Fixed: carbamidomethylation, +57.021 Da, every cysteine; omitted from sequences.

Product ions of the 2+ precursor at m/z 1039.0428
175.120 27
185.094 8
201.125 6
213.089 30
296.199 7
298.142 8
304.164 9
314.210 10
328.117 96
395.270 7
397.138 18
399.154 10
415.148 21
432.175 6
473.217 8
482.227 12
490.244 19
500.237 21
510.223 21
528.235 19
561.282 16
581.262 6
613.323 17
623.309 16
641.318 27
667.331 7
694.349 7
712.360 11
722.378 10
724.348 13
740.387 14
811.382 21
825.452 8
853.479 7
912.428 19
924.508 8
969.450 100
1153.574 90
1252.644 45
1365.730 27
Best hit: LAPDDSLLVLAGTSYAWER (99%)
Modifications: none; Mass error: +8.8 ppm; Bond coverage: 11 of 18; Protein match: 3-hydroxyanthranilate 3,4-dioxygenase (HAAO, P46952); Protein's organism: Homo sapiens; Neutral mass: 2076.071 Da
Fragment ions: 175.120: y1, 185.094: internal PD-CO, 201.125: internal SL, 213.089: internal PD, 296.199: internal SLL-H2O, 304.164: y2, 314.210: internal SLL, 328.117: internal PDD, 399.154: internal APDD, 415.148: internal PDDS, 473.217: y3-NH3, 490.244: y3, 528.235: internal PDDSL, 561.282: y4, 581.262: b6-H2O, 641.318: internal PDDSLL, 694.349: b7-H2O, 712.360: b7, 724.348: y5, 811.382: y6, 912.428: y7, 924.508: b9, 969.450: y8, 1153.574: y10, 1252.644: y11, 1365.730: y12

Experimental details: Sample source (organism): Homo sapiens. Peptide fragmentation: HCD.